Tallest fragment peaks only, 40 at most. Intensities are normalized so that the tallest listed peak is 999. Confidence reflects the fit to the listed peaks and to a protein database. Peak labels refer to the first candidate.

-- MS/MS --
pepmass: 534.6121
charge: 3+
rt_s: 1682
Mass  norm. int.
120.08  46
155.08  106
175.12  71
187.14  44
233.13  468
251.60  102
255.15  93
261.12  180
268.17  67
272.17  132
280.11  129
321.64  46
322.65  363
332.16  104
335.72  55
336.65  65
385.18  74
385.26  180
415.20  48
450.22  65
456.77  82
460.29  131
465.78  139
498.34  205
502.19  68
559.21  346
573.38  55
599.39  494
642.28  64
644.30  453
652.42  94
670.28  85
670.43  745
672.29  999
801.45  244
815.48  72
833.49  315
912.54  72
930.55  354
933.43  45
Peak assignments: 175.12 y_1, 233.13 internal PY-CO, 251.60 b_4^2, 255.15 y_2-NH3, 261.12 internal PY, 268.17 internal GLP, 272.17 y_2, 280.11 b_5^2, 332.16 internal PYA, 335.72 y_6^2, 336.65 b_6^2, 385.18 b_7^2, 385.26 y_3, 456.77 y_8-H2O^2, 465.78 y_8^2, 498.34 y_4, 502.19 b_4, 559.21 b_5, 599.39 y_5, 644.30 a_6, 652.42 y_6-H2O, 670.43 y_6, 672.29 b_6, 815.48 y_7-H2O, 833.49 y_7, 912.54 y_8-H2O, 930.55 y_8
Candidate peptides: {"HGC(triox)RGLPYATIIPR": 0.85}
PTMs: trioxidation on C3 | Chemical formula: C69H112N22O20S | Monoisotopic mass: 1600.8144 Da | Precursor mass error: +0.0 ppm | From protein: Histone-lysine N-methyltransferase SETD5 (SETD5, Q9C0A6) | Species: Homo sapiens | Observed mass: 1600.814 Da

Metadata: Species of origin: Homo sapiens. Experimental condition: material: cells; genotype: overexpression of Flag-tagged SETD5 and OGT; treatment: Thiamet-G (OGA inhibitor); extract: anti-FLAG immunoprecipitation, SETD5 gel band in-gel tryptic digest. The protein sample was treated with trypsin for digestion. Fragmentation: HCD; instrument: Orbitrap Fusion Lumos.